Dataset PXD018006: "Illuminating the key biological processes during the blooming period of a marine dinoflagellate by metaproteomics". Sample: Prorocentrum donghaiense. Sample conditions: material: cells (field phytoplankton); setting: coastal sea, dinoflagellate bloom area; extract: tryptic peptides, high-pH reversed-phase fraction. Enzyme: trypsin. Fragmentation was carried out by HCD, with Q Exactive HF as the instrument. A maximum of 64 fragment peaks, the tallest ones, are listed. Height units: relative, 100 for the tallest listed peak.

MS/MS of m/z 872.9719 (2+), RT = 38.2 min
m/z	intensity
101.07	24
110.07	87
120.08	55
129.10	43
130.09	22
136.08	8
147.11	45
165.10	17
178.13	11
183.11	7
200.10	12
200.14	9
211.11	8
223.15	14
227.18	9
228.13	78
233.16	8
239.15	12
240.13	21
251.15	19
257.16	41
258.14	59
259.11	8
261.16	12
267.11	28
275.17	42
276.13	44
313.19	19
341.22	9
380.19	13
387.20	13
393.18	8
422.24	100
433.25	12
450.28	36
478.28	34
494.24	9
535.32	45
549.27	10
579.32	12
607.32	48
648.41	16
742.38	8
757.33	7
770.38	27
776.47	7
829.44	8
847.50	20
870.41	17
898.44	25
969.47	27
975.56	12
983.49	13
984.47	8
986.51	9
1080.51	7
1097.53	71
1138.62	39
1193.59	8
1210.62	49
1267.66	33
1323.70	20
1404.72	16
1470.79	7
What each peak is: Q immonium at 101.07 | H immonium at 110.07 | F immonium at 120.08 | y1-H2O at 129.10 | y1-NH3 at 130.09 | Y immonium at 136.08 | y1 at 147.11 | internal QA at 200.10 | a2 at 200.14 | b2-NH3 at 211.11 | internal LH-CO at 223.15 | internal II at 227.18 | b2 at 228.13 | internal IF-CO at 233.16 | internal LH at 251.15 | y2-H2O at 257.16 | y2-NH3 at 258.14 | internal IF at 261.16 | internal HE at 267.11 | y2 at 275.17 | internal FQ at 276.13 | internal AQI at 313.19 | b3 at 341.22 | internal LHE at 380.19 | y3 at 422.24 | internal NLHE at 494.24 | y4 at 535.32 | b9^2 at 549.27 | a5 at 579.32 | b5 at 607.32 | y5 at 648.41 | b6 at 770.38 | y6 at 776.47 | y7 at 847.50 | b7 at 898.44 | b8 at 969.47 | y8 at 975.56 | b9-NH3 at 1080.51 | b9 at 1097.53 | y9 at 1138.62 | b10-NH3 at 1193.59 | b10 at 1210.62 | y10 at 1267.66 | b11 at 1323.70 | y11 at 1404.72
Sequences that fit:
* LNLHEYQAQIIFQK (0.99)
Elemental formula: C81H125N21O22 | Theoretical neutral mass: 1743.9308 Da | Mass error: -0.9 ppm | Share of listed intensity explained: 84% | Cleavages seen: 12 of 13 | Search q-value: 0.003